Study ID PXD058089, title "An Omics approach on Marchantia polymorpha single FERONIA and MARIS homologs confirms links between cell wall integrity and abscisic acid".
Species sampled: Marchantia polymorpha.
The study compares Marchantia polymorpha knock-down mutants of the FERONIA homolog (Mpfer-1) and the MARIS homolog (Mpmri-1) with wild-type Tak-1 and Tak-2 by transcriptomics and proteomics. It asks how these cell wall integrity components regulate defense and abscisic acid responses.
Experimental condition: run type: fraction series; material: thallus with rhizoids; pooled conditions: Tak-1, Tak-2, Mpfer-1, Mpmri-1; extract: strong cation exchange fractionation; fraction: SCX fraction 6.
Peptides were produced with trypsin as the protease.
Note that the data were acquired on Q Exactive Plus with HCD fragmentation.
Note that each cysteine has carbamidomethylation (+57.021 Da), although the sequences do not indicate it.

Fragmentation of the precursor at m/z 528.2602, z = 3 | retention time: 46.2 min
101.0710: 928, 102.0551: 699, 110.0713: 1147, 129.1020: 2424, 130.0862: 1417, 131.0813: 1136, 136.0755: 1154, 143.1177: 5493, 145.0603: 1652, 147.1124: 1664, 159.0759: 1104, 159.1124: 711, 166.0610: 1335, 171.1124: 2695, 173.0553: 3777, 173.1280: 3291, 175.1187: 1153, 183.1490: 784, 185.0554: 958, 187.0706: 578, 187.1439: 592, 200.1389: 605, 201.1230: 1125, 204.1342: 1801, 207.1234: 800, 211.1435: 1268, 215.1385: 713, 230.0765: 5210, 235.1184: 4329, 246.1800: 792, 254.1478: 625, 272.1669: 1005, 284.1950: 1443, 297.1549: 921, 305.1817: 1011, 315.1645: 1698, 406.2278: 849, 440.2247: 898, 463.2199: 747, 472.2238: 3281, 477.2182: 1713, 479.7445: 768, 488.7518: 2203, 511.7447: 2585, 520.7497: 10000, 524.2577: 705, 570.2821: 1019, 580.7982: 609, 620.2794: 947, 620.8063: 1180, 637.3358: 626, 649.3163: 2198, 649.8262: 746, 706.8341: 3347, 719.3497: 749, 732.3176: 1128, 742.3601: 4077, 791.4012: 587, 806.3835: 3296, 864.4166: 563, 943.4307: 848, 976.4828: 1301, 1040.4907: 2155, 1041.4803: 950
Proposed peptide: DGGITVPHSVNSM[+15.9949]PR
Reliability: 99%
Mods: oxidation on M13
Chemical formula: C65H107N21O23S
Calculated mass: 1581.7569 Da
Precursor error: +1.2 ppm
Bond coverage: 11 of 14
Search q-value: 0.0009
Measured neutral mass: 1581.759 Da
Order taken from the database: D1-G2, N11-M13
Matched peaks:
520.7497: y9^2+
230.0765: b3
173.0553: b2
806.3835: y7
472.2238: y8^2+
511.7447: y9-18^2+
488.7518: y9-64^2+
1040.4907: y9
145.0603: a2
620.8063: y11^2+
175.1187: y1
110.0713: Imm-H
570.2821: y10^2+
272.1669: y2
620.2794: y5
440.2247: y8-64^2+
943.4307: y8
719.3497: y6
463.2199: y8-18^2+
864.4166: b9